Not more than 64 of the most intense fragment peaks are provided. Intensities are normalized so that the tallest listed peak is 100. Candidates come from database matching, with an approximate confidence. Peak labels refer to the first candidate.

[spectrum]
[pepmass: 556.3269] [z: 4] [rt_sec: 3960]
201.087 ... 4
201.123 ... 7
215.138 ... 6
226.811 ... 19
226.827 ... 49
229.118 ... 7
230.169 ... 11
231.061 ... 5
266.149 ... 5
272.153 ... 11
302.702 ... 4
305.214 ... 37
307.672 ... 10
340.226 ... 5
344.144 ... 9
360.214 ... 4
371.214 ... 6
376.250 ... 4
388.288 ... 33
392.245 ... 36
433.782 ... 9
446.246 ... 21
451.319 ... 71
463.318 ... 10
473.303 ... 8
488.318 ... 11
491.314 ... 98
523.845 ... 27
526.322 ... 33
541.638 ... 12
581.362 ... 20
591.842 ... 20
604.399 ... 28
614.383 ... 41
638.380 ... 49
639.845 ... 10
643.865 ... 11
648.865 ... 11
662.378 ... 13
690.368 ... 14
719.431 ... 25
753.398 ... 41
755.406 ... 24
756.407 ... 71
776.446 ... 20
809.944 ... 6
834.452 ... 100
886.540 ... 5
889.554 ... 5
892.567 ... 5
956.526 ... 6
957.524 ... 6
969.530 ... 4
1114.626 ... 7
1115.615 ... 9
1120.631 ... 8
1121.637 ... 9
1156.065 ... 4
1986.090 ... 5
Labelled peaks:
mz,ion
201.12,int ID-CO
229.12,int ID
231.06,int DD
305.21,tag ion
344.14,int IDD
392.25,b1
451.32,y1
463.32,a2
473.30,b2-H2O
491.31,b2
523.85,y3++
581.36,y4++
604.40,b3
614.38,y2
638.38,y5++
662.38,int NDK(tmtpro)
719.43,b4
809.94,y8++
834.45,b5
Putative IDs:
* (tmtpro)-SVIDDINDK(tmtpro)YK(tmtpro) (confident, 99%)
Bonds covered: 10 of 10; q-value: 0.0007; From protein: Transglycosylase SLT domain-containing protein (Bd1220, Q6MNM6); Position in protein: 54-64; Peptide ends: one end was not made by the enzyme; Order taken from the database: none

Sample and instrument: Enzyme: trypsin. The mass spectrometer was Orbitrap Fusion Lumos.